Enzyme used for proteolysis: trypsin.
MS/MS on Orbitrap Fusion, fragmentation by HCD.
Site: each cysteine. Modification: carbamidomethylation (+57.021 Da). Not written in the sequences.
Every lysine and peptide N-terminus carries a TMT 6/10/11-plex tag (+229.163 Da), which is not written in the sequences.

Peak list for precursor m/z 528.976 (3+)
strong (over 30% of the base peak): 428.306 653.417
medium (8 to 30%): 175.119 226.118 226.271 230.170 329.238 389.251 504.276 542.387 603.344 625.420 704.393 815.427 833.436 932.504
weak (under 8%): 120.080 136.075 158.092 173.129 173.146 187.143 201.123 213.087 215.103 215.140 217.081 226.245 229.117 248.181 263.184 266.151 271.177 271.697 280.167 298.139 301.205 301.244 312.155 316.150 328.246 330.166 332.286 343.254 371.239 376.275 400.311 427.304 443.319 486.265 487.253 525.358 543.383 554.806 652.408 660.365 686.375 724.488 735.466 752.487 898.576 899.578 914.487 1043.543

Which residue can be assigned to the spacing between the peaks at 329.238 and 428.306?
The gap is 99.068, which matches valine (V), residue mass 99.068.

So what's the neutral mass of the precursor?
Take the m/z, subtract 1.00728, multiply what remains by 3, and you get 1583.906 Da.

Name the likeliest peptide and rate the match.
{"VVPQVETVDTLR": 0.99}

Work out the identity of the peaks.
175.119 y1, 389.251 y3, 504.276 y4, 603.344 y5, 704.393 y6, 833.436 y7, 932.504 y8, 329.238 b1, 428.306 b2, 525.358 b3, 653.417 b4, 752.487 b5, 158.092 y1-NH3, 271.177 y2-NH3, 371.239 y3-H2O, 486.265 y4-H2O, 487.253 y4-NH3, 686.375 y6-H2O, 815.427 y7-H2O, 914.487 y8-H2O, 1043.543 y9-NH3, 301.244 a1, 400.311 a2, 625.420 a4, 724.488 a5, 173.129 internal-TV-CO, 187.143 internal-TL-CO, 201.123 internal-TV, 215.103 internal-VD, 215.140 internal-TL, 217.081 internal-DT, 226.118 internal-PQ, 229.117 internal-VE, 298.139 internal-TVD-H2O, 312.155 internal-VET-H2O, 316.150 internal-TVD, 330.166 internal-VET, 230.170 cleaved tag

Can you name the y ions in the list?
y1, y3, y4, y5, y6, y7 and y8.

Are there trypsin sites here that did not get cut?
Missed cleavages: none.

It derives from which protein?
Mitogen-activated protein kinase kinase kinase 4 (MAP3K4, Q9Y6R4), residues 927 to 938.